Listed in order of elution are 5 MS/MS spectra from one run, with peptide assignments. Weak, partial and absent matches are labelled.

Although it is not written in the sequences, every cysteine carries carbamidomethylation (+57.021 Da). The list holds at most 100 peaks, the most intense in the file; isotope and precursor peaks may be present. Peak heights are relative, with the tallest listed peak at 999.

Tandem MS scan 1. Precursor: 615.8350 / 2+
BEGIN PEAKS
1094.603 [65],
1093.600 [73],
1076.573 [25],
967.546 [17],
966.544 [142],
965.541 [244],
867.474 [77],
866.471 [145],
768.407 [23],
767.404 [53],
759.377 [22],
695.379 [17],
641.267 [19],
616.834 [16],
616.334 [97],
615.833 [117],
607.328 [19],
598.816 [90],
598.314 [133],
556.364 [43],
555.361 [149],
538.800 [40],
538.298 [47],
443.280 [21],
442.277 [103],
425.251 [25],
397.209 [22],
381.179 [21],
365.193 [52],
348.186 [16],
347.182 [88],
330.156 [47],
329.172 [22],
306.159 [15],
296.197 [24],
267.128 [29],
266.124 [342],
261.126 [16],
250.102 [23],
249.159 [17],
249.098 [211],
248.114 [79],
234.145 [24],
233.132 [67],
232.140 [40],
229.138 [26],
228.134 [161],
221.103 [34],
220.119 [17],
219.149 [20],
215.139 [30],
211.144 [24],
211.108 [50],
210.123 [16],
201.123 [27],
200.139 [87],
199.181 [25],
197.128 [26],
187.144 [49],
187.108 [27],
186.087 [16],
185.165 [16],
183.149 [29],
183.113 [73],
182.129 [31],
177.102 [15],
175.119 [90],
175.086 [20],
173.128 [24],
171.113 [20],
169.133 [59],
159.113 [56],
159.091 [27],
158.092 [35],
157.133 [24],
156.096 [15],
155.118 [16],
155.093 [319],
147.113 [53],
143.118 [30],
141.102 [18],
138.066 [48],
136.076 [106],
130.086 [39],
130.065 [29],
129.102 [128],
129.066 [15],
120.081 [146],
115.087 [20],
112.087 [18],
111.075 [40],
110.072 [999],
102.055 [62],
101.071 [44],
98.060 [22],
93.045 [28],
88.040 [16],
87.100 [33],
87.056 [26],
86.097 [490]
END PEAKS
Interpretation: HQVVN(-nh3)DLPLGR (likely)
Interpreted peaks:
mz,ion
86.097,imm(L/I)
87.100,imm(L/I) 13C
88.040,imm(D)
101.071,imm(Q)
110.072,imm(H)
111.075,imm(H) 13C
112.087,imm(R-NH3)
143.118,LG-CO internal
158.092,y1-NH3
171.113,LG internal
175.119,y1
183.149,LP-CO internal
200.139,QV-CO internal
211.144,LP internal
228.134,QV internal
229.138,QV internal 13C
232.140,y2
248.114,b2-H2O
249.098,b2-NH3
250.102,b2-NH3 13C
266.124,b2
267.128,b2 13C
347.182,b3-H2O
348.186,b3-H2O 13C
365.193,b3
425.251,y4-NH3
442.277,y4
443.280,y4 13C
538.298,y10-H2O++
538.800,y10-H2O++ 13C
555.361,y5
556.364,y5 13C
615.833,precursor++
616.334,precursor++ 13C
616.834,precursor++ 13C2
767.404,y7
768.407,y7 13C
866.471,y8
867.474,y8 13C
965.541,y9
966.544,y9 13C
967.546,y9 13C2
1076.573,y10-NH3
1093.600,y10
1094.603,y10 13C

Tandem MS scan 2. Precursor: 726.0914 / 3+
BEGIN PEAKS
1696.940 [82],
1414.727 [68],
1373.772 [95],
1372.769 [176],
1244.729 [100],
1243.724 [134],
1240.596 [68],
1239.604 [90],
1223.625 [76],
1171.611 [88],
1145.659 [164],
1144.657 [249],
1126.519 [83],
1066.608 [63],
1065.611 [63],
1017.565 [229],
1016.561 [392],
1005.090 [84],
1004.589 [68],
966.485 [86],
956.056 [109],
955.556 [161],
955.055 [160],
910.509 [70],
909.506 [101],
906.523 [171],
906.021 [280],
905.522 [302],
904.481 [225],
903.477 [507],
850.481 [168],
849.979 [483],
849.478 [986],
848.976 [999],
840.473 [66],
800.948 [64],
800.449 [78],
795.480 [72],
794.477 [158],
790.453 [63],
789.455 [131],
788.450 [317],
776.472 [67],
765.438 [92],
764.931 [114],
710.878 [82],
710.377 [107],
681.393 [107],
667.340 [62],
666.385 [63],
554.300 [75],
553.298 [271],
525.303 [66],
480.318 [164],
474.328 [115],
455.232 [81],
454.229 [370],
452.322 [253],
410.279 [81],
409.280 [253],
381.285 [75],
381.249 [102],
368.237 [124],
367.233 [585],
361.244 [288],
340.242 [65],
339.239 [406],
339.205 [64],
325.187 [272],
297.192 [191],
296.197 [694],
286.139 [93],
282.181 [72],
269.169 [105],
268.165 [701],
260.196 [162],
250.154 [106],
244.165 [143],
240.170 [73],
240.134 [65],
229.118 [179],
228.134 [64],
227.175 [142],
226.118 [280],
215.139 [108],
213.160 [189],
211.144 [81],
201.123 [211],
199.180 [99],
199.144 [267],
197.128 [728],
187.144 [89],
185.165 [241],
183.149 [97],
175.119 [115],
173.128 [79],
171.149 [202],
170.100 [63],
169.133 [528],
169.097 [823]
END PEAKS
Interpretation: APVVLPAGVEVKLN(deam)GQEITIK (near certain)
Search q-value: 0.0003
Interpreted peaks:
mz,ion
169.097,b2
169.133,PV-CO internal
170.100,b2 13C
171.149,VV-CO internal
183.149,LP-CO internal
185.165,VL-CO internal
187.144,IT-CO internal
197.128,PV internal
199.144,VV internal
201.123,VE-CO internal
211.144,LP internal
213.160,VL internal
215.139,IT internal
226.118,PAG internal
228.134,AGV internal
229.118,VE internal
240.170,a3
250.154,b3-H2O
260.196,y2
268.165,b3
269.169,b3 13C
282.181,LPA internal
286.139,GVE internal
296.197,PVV internal
325.187,PAGV internal
339.205,LPAG internal
339.239,a4
340.242,a4 13C
361.244,y3
367.233,b4
368.237,b4 13C
381.249,VLPA internal
409.280,PVVL internal
452.322,a5
454.229,PAGVE internal
455.232,PAGVE internal 13C
474.328,y4
480.318,b5
553.298,PAGVEV internal
554.300,PAGVEV internal 13C
764.931,y14++
765.438,y14++ 13C
788.450,y7
789.455,y7 13C
790.453,y7 13C2
800.449,y15++
800.948,y15++ 13C
848.976,y16++
849.478,y16++ 13C
849.979,y16++ 13C2
850.481,y16++ 13C3
903.477,y8
904.481,y8 13C
905.522,y17++
906.021,y17++ 13C
906.523,y17++ 13C2
955.055,y18++
955.556,y18++ 13C
956.056,y18++ 13C2
1004.589,y19++
1005.090,y19++ 13C
1016.561,y9
1017.565,y9 13C
1144.657,y10
1145.659,y10 13C
1243.724,y11
1244.729,y11 13C
1372.769,y12
1373.772,y12 13C
1696.940,y16

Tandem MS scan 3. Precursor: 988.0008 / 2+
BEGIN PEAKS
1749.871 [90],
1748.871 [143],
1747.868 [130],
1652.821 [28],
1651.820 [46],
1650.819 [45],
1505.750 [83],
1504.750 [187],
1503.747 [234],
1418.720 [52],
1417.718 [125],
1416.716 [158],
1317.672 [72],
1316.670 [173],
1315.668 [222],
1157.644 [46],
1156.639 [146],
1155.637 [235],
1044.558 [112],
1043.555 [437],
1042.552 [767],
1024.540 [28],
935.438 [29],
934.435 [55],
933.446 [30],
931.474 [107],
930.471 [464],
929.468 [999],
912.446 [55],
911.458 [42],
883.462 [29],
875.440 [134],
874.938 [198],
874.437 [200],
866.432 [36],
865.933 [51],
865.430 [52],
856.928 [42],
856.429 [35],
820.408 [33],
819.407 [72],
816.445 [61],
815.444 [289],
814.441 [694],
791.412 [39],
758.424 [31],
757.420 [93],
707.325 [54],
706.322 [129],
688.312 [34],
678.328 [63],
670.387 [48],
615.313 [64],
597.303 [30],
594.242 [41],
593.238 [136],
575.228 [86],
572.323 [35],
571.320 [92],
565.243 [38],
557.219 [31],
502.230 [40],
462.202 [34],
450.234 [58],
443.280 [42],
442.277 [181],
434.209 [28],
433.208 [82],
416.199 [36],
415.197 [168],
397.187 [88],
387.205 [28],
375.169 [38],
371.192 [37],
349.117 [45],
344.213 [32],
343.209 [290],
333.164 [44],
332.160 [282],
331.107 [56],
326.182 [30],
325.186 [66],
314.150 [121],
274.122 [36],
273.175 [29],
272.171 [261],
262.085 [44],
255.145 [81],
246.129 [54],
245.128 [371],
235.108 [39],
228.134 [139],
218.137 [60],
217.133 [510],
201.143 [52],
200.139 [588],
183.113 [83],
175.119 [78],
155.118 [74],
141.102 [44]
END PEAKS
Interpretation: NIPFSTCILN(deam)GSVEVAPR (near certain)
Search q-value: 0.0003
Interpreted peaks:
mz,ion
175.119,y1
200.139,a2
201.143,a2 13C
217.133,PF-CO internal
218.137,PF-CO internal 13C
228.134,b2
235.108,FS internal
245.128,PF internal
246.129,CI-CO internal
255.145,y2-NH3
262.085,TC internal
272.171,y2
273.175,y2 13C
274.122,CI internal
314.150,PFS-H2O internal
325.186,b3
326.182,y3-NH3
331.107,STC-H2O internal
332.160,PFS internal
333.164,PFS internal 13C
343.209,y3
344.213,y3 13C
349.117,STC internal
375.169,TCI internal
387.205,CIL internal
433.208,PFST internal
434.209,PFST internal 13C
442.277,y4
443.280,y4 13C
462.202,STCI internal
502.230,CILN(deam) internal
571.320,y5
572.323,y5 13C
593.238,PFSTC internal
594.242,PFSTC internal 13C
670.387,y6
706.322,PFSTCI internal
707.325,PFSTCI internal 13C
757.420,y7
758.424,y7 13C
814.441,y8
815.444,y8 13C
816.445,y8 13C2
865.430,y16-H2O++
865.933,y16-H2O++ 13C
866.432,y16-H2O++ 13C2
874.437,y16++
874.938,y16++ 13C
875.440,y16++ 13C2
911.458,y9-H2O
912.446,y9-NH3
929.468,y9
930.471,y9 13C
931.474,y9 13C2
933.446,b8
1024.540,y10-H2O
1042.552,y10
1043.555,y10 13C
1044.558,y10 13C2
1155.637,y11
1156.639,y11 13C
1157.644,y11 13C2
1315.668,y12
1316.670,y12 13C
1317.672,y12 13C2
1416.716,y13
1417.718,y13 13C
1418.720,y13 13C2
1503.747,y14
1504.750,y14 13C
1505.750,y14 13C2
1650.819,y15
1651.820,y15 13C
1652.821,y15 13C2
1747.868,y16
1748.871,y16 13C
1749.871,y16 13C2

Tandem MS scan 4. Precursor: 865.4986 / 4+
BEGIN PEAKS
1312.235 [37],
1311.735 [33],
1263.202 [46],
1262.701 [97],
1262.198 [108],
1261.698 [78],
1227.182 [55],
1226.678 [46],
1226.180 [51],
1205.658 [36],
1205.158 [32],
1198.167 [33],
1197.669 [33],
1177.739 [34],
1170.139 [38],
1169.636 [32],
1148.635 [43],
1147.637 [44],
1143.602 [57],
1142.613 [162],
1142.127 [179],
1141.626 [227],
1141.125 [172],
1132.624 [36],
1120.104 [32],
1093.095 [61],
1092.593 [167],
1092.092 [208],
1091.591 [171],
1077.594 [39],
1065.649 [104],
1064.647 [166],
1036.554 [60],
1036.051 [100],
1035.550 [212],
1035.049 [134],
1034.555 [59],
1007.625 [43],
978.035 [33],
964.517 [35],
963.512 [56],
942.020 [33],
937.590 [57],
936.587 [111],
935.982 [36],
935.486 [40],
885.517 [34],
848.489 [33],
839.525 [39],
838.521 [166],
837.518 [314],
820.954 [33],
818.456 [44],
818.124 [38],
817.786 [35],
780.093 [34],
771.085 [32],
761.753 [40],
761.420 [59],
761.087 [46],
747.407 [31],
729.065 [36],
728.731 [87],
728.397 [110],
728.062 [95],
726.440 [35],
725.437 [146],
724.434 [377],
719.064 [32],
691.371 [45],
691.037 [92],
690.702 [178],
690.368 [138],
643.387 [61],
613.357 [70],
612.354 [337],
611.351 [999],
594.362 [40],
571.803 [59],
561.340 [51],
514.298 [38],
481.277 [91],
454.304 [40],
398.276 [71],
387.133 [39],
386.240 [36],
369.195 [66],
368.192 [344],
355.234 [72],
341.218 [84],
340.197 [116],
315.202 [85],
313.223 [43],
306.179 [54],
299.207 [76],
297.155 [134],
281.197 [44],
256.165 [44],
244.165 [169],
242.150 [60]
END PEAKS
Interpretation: AKVVYSTVDAIEKHVLEADLVIGAVLIPGAAAPK selected as M+1 (near certain)
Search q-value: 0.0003
Interpreted peaks:
mz,ion
242.150,IGA internal
244.165,y2
281.197,b3-H2O
297.155,PGAA internal
299.207,b3
306.179,y7++
315.202,y3
341.218,VIGA internal
368.192,PGAAA internal
369.195,PGAAA internal 13C
386.240,y4
398.276,b4
514.298,y6
561.340,b5
611.351,y7
612.354,y7 13C
613.357,y7 13C2
690.368,b19+++
690.702,b19+++ 13C
691.037,b19+++ 13C2
691.371,b19+++ 13C3
724.434,y8
725.437,y8 13C
726.440,y8 13C2
728.062,b20+++
728.397,b20+++ 13C
728.731,b20+++ 13C2
729.065,b20+++ 13C3
761.087,b21+++
761.420,b21+++ 13C
761.753,b21+++ 13C2
817.786,b23+++
818.124,b23+++ 13C
818.456,b23+++ 13C2
820.954,b15++
837.518,y9
838.521,y9 13C
839.525,y9 13C2
848.489,b8
936.587,y10
937.590,y10 13C
942.020,b17++
963.512,b9
964.517,b9 13C
1007.625,y11
1034.555,b10
1035.049,b19++
1035.550,b19++ 13C
1036.051,b19++ 13C2
1036.554,b19++ 13C3
1064.647,y12
1065.649,y12 13C
1091.591,b20++
1092.092,b20++ 13C
1092.593,b20++ 13C2
1093.095,b20++ 13C3
1141.125,b21++
1141.626,b21++ 13C
1142.127,b21++ 13C2
1147.637,b11
1148.635,b11 13C
1177.739,y13
1197.669,b22++
1198.167,b22++ 13C
1226.180,b23++
1226.678,b23++ 13C
1227.182,b23++ 13C2
1261.698,b24++
1262.198,b24++ 13C
1262.701,b24++ 13C2
1263.202,b24++ 13C3

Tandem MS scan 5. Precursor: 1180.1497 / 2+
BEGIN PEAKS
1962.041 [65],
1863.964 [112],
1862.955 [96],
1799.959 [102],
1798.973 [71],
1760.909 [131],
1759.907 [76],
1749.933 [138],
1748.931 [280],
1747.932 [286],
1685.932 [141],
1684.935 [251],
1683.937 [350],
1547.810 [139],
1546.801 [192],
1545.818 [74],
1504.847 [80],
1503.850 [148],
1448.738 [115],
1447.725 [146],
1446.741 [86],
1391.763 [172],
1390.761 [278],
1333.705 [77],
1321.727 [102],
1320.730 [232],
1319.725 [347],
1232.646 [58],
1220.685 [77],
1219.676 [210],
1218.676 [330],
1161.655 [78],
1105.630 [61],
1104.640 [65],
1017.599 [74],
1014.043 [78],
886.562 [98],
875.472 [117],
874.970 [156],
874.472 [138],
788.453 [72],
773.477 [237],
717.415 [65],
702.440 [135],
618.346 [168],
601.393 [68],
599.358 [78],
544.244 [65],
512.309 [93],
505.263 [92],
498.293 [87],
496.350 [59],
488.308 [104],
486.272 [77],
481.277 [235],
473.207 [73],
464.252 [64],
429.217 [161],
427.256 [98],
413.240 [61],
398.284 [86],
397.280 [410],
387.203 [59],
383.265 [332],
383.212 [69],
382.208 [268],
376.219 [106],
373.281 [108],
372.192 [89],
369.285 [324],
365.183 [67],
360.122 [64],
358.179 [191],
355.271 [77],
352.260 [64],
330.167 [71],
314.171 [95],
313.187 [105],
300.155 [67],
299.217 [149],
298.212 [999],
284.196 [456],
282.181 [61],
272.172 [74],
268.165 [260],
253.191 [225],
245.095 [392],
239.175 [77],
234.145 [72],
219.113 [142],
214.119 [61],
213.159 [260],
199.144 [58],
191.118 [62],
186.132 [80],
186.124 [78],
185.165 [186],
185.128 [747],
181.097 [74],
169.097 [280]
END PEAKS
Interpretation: IALVVDPM(ox)LATGGSMIATLDLLK selected as M+1 (very likely)
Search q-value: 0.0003
Interpreted peaks:
mz,ion
185.128,b2
186.132,b2 13C
284.196,ALV internal
298.212,b3
299.217,b3 13C
314.171,VVD internal
330.167,TLD internal
355.271,y3-H2O
358.179,PM(ox)L internal
360.122,DPM(ox) internal
369.285,a4
373.281,y3
383.265,ALVV internal
397.280,b4
398.284,b4 13C
427.256,LVVD internal
429.217,PM(ox)LA internal
473.207,DPM(ox)L internal
488.308,y4
496.350,b5
601.393,y5
702.440,y6
773.477,y7
874.472,y17++
874.970,y17++ 13C
875.472,y17++ 13C2
886.562,y8
1017.599,y9
1104.640,y10
1161.655,y11
1218.676,y12
1219.676,y12 13C
1220.685,y12 13C2
1319.725,y13
1320.730,y13 13C
1321.727,y13 13C2
1390.761,y14
1391.763,y14 13C
1503.850,y15
1504.847,y15 13C
1683.937,y17-CH4SO
1684.935,y17-CH4SO 13C
1685.932,y17-CH4SO 13C2
1747.932,y17
1748.931,y17 13C
1749.933,y17 13C2
1798.973,y18-CH4SO
1862.955,y18
1863.964,y18 13C
1962.041,y19

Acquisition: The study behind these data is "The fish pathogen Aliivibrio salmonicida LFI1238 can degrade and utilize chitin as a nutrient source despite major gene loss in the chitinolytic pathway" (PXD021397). Source species: Aliivibrio salmonicida LFI1238. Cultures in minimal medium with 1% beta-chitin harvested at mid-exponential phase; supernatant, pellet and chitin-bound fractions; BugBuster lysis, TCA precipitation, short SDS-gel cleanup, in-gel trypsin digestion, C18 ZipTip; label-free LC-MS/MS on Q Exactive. Experimental condition: strain: LFI1238; medium: minimal medium with 1% beta-chitin as sole carbon source; time: mid-exponential phase. The proteins were cleaved with trypsin. Which instrument and fragmentation? Q Exactive and HCD.